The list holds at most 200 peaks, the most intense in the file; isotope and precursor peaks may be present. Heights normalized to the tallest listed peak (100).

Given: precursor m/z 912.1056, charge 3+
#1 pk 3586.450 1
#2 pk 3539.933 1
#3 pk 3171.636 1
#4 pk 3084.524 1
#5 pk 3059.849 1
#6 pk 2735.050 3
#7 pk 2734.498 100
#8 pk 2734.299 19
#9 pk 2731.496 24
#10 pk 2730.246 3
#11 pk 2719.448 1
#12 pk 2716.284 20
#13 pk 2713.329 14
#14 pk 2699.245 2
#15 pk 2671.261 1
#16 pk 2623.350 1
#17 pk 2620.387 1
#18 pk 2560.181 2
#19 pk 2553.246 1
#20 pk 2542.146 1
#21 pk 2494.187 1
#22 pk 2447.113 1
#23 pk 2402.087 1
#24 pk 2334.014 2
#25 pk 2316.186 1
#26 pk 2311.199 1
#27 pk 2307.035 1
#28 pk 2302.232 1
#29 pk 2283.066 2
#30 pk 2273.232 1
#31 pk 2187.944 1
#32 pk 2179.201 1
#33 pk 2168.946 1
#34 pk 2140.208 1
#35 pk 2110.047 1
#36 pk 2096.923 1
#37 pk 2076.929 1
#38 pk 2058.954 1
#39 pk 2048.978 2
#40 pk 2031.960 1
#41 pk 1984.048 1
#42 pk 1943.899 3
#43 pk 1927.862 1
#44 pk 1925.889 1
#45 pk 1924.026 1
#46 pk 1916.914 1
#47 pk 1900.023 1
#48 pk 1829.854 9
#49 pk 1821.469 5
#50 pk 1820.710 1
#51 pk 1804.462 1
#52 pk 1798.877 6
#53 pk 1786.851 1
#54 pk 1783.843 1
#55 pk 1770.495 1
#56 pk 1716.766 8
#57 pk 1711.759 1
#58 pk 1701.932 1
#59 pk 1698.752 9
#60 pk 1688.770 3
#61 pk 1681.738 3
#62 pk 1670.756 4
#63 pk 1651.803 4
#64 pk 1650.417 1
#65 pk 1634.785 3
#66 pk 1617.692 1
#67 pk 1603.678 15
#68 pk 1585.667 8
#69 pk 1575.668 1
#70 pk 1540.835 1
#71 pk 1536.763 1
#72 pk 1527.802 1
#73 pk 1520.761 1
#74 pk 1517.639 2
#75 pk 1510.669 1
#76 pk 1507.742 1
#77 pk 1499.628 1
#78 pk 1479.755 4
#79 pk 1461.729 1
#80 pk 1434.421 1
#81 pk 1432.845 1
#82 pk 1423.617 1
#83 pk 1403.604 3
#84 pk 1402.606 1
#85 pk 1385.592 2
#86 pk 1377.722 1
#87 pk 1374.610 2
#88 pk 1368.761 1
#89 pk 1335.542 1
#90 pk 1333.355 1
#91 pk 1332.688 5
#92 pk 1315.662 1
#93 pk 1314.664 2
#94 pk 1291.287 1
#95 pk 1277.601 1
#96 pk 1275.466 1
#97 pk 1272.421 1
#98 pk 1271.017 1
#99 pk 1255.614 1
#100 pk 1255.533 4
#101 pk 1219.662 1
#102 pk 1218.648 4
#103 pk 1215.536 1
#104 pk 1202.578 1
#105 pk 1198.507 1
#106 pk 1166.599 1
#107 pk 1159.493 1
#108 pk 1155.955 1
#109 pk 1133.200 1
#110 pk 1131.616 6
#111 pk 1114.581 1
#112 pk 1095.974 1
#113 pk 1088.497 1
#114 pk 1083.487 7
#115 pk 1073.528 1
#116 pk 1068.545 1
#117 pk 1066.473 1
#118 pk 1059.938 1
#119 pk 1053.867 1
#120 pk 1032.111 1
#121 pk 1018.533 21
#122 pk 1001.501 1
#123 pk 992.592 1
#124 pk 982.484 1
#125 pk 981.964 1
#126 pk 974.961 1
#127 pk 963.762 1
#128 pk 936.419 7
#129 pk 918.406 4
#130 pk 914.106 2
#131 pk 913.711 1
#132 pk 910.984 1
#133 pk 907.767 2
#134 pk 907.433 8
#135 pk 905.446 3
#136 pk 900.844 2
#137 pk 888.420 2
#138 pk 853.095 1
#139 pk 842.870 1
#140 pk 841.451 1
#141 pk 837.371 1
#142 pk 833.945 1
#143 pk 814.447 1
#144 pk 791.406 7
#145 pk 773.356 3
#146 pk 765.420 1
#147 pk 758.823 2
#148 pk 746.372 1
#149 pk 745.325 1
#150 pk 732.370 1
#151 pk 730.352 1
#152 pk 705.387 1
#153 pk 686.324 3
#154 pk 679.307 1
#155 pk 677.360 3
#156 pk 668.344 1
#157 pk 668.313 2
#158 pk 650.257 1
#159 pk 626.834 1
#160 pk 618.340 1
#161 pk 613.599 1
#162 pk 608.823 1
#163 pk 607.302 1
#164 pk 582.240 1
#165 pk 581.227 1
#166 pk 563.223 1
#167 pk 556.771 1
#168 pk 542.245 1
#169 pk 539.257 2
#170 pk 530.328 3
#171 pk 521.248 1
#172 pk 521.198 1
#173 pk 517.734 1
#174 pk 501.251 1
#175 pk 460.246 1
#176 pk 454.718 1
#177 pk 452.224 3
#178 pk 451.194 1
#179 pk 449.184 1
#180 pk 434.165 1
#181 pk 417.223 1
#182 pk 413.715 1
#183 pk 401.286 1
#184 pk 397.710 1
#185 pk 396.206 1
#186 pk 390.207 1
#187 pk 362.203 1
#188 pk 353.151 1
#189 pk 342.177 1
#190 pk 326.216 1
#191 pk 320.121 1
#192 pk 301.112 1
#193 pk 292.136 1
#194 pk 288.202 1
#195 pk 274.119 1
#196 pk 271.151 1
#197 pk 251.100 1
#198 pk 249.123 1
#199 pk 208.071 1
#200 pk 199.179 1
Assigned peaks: 288.202: y2 | 401.286: y3 | 530.328: y4 | 677.360: y5 | 791.406: y6 | 396.206: y6(2+) | 905.446: y7 | 1018.533: y8 | 1131.616: y9 | 1218.648: y10 | 1332.688: y11 | 1479.755: y12 | 1651.803: y14 | 1798.877: y15 | 2048.978: y17 | 2283.066: y19 | 452.224: b4 | 539.257: b5 | 686.324: b6 | 773.356: b7 | 936.419: b8 | 1083.487: b9 | 542.245: b9(2+) | 1198.507: b10 | 1255.533: b11 | 1402.606: b12 | 758.823: b13(2+) | 1603.678: b14 | 1716.766: b15 | 1829.854: b16 | 1943.899: b17 | 2334.014: b20 | 2447.113: b21 | 2560.181: b22 | 841.451: y7-64 | 888.420: y7-17 | 1001.501: y8-17 | 1114.581: y9-17 | 1634.785: y14-17 | 2031.960: y17-17 | 521.248: b5-18 | 668.313: b6-18 | 918.406: b8-18 | 1499.628: b13-17 | 1585.667: b14-18 | 1698.752: b15-18 | 1925.889: b17-18 | 2187.944: b19-17 | 1215.536: b21-17(2+) | 2542.146: b22-18 | 1374.610: a12 | 1688.770: a15 | 2734.299: precursor | 251.100: SY internal | 320.121: FN(deam)G internal | 342.177: LNN internal | 434.165: N(deam)GFN internal
Best hit: SHQVSFSYFN(deam)GFNSLLNNM(ox)ELIR (0.95)
Monoisotopic mass: 2733.2857 Da | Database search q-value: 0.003 | From protein: Electrogenic aspartate/glutamate antiporter SLC25A13, mitochondrial (Slc25a13, Q9QXX4) | Position in protein: 212-234 | Organism: Mus musculus | Neutral mass: 2733.295 Da | Residues whose order the peaks leave open: S1-V4

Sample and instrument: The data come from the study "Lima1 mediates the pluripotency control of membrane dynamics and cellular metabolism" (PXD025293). Organism(s): Mus musculus. Recorded for this sample: treatment: proximity-dependent biotinylation of Lima1 interactors; extract: anti-biotin antibody enrichment of biotinylated peptides. The proteins underwent trypsin digestion. What were the spectra measured on? timsTOF Pro. Fragments with a clear isotope pattern were recalculated as singly charged ions.